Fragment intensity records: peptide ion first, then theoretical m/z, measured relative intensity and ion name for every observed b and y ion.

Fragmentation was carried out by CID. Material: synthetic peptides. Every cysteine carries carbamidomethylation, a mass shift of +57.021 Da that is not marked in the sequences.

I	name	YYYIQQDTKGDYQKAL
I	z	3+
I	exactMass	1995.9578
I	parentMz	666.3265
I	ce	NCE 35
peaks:
(327.134,800) "b2"
(490.197,700) "b3"
(512.277,500) "y9^2"
(569.791,300) "y10^2"
(603.281,400) "b4"
(622.356,800) "y5"
(630.798,200) "b10^2"
(633.820,600) "y11^2"
(688.312,400) "b11^2"
(697.849,1100) "y12^2"
(731.340,100) "b5"
(754.391,2099) "y13^2"
(794.404,200) "y7"
(833.873,200) "b13^2"
(835.923,9999) "y14^2"
(897.920,300) "b14^2"
(917.455,600) "y15^2"
(933.439,600) "b15^2"
(974.425,200) "b7"

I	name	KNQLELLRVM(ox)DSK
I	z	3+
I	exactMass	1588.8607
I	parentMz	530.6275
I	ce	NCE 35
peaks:
(234.145,2300) "y2"
(489.276,300) "y8^2"
(610.339,100) "y10^2"
(613.330,100) "b5"
(674.369,400) "y11^2"
(678.869,9999) "b11^2"
(722.385,500) "b12^2"
(731.390,3401) "y12^2"

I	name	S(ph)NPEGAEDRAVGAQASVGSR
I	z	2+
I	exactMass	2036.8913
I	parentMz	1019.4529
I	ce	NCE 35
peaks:
(418.241,100) "y4"
(505.273,200) "y5"
(576.310,200) "y6"
(579.821,5097) "y12^2"
(637.334,1500) "y13^2"
(701.855,400) "y14^2"
(704.369,300) "y7"
(737.374,300) "y15^2"
(765.885,5297) "y16^2"
(767.320,200) "b15^2"
(775.406,300) "y8"
(830.406,300) "y17^2"
(832.427,1000) "y9"
(878.932,9999) "y18^2"
(880.272,300) "b8"
(931.496,400) "y10"
(932.397,200) "b19^2"
(935.954,8798) "y19^2"
(1002.533,700) "y11"
(1036.373,200) "b9"
(1107.410,100) "b10"
(1158.634,800) "y12"
(1206.479,400) "b11"
(1263.500,100) "b12"
(1273.661,200) "y13"
(1334.537,200) "b13"
(1462.596,100) "b14"

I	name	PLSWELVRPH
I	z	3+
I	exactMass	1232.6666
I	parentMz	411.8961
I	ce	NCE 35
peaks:
(156.077,900) "y1"
(211.144,1100) "b2"
(253.130,700) "y2"
(254.653,1200) "y4^2"
(298.176,400) "b3"
(311.195,1200) "y5^2"
(375.716,400) "y6^2"
(468.756,400) "y7^2"
(484.255,400) "b4"
(491.279,600) "b8^2"
(508.299,1899) "y4"
(512.272,9999) "y8^2"
(539.806,500) "b9^2"
(568.814,1899) "y9^2"
(613.298,900) "b5"
(621.383,800) "y5"
(726.382,200) "b6"
(750.426,500) "y6"

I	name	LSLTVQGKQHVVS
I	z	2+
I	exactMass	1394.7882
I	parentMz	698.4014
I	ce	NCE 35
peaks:
(415.255,400) "b4"
(441.246,200) "y4"
(478.282,600) "b9^2"
(514.324,400) "b5"
(541.801,400) "y10^2"
(546.812,2600) "b10^2"
(569.304,200) "y5"
(596.346,9999) "b11^2"
(598.343,600) "y11^2"
(641.859,200) "y12^2"
(642.382,600) "b6"
(645.880,9701) "b12^2"
(754.421,900) "y7"
(827.499,200) "b8"
(882.479,600) "y8"
(955.557,400) "b9"
(981.548,400) "y9"
(1082.595,200) "y10"
(1092.616,400) "b10"
(1191.684,200) "b11"

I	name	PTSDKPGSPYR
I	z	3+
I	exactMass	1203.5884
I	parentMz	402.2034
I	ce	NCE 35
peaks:
(175.119,300) "y1"
(199.108,900) "b2"
(218.121,200) "y3^2"
(286.140,100) "b3"
(313.661,400) "b6^2"
(338.182,1999) "y2"
(342.172,100) "b7^2"
(385.688,500) "b8^2"
(434.214,100) "b9^2"
(435.235,900) "y3"
(460.235,700) "y8^2"
(503.751,6699) "y9^2"
(515.746,100) "b10^2"
(522.267,400) "y4"
(529.262,600) "b5"
(554.275,9999) "y10^2"
(579.289,600) "y5"
(676.341,2800) "y6"

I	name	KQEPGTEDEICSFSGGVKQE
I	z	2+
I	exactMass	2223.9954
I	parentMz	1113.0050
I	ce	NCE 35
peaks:
(386.203,1899) "b3"
(404.214,1600) "y3"
(483.256,200) "b4"
(503.282,400) "y4"
(540.278,200) "b5"
(560.304,900) "y5"
(617.325,1300) "y6"
(641.325,200) "b6"
(644.280,200) "b11^2"
(670.811,200) "y12^2"
(687.796,300) "b12^2"
(704.357,2500) "y7"
(728.325,200) "y13^2"
(761.330,200) "b13^2"
(770.368,1000) "b7"
(792.846,100) "y14^2"
(804.846,200) "b14^2"
(833.357,400) "b15^2"
(843.370,400) "y15^2"
(851.426,2099) "y8"
(861.867,700) "b16^2"
(871.881,400) "y16^2"
(885.395,4899) "b8"
(911.402,1700) "b17^2"
(920.407,5600) "y17^2"
(938.458,3798) "y9"
(975.449,1500) "b18^2"
(984.928,1300) "y18^2"
(1014.437,1500) "b9"
(1039.478,8798) "b19^2"
(1048.958,6098) "y19^2"
(1098.488,4299) "y10"
(1127.521,1899) "b10"
(1211.573,2500) "y11"
(1287.552,1700) "b11"
(1340.615,6000) "y12"
(1374.584,900) "b12"
(1455.642,3100) "y13"
(1521.653,2800) "b13"
(1584.685,1100) "y14"
(1608.685,1500) "b14"
(1665.706,800) "b15"
(1685.732,700) "y15"
(1722.728,600) "b16"
(1742.754,800) "y16"
(1821.796,4099) "b17"
(1839.807,9999) "y17"
(1949.891,300) "b18"
(1968.849,800) "y18"